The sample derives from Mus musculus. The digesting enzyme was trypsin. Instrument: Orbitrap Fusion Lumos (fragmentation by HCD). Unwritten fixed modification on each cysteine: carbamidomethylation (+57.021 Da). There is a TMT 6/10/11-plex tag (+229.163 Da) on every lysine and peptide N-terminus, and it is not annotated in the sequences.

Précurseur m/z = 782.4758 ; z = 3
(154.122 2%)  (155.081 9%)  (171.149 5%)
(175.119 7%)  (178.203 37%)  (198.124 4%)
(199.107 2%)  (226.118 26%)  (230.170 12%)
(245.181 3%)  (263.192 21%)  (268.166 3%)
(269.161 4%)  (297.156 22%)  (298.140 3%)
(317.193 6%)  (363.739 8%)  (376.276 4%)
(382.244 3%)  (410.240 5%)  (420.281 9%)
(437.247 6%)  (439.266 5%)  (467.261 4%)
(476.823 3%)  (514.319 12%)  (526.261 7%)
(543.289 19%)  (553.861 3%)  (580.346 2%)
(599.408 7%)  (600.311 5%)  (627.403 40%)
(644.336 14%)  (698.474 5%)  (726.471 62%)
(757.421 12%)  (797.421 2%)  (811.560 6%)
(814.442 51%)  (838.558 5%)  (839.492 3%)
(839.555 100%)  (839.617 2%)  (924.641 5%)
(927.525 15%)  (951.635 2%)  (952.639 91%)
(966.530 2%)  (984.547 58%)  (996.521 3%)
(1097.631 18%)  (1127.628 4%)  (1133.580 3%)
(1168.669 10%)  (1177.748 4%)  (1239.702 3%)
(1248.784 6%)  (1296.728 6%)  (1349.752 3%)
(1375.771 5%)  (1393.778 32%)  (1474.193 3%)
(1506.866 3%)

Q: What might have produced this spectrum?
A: IGNLVLLPGAALGIGLTPEAAR
Estimated probability: 99%
Other contenders: none close

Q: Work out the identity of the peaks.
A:
ion	m/z
internal PG	155.081
y_1	175.119
internal TP	199.107
internal PGA	226.118
whole tag	230.170
internal LPG	268.166
internal PGAA	297.156
internal PEA	298.140
y_3	317.193
internal PGAAL	410.240
internal PGAALG	467.261
b_3	514.319
y_5-NH3	526.261
y_5	543.289
a_4	599.408
b_4	627.403
y_6	644.336
a_5	698.474
b_5	726.471
y_7	757.421
y_8-NH3	797.421
a_6	811.560
y_8	814.442
b_6	839.555
a_7	924.641
y_9	927.525
b_7	952.639
y_10-H2O	966.530
y_10	984.547
y_11	1097.631
y_12	1168.669
b_10	1177.748
y_13	1239.702
b_11	1248.784
y_14	1296.728
y_15-H2O	1375.771
y_15	1393.778
y_16	1506.866

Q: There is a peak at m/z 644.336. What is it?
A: m/z: 644.336 | Ion: y_6 | Description: the last 6 residues (TPEAAR), charge 1+

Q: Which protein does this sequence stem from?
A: FGGY carbohydrate kinase domain-containing protein (Fggy, A2AJL3), residues 224 to 245.

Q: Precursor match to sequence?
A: The computed m/z is 782.4754; the error is therefore +0.5 ppm.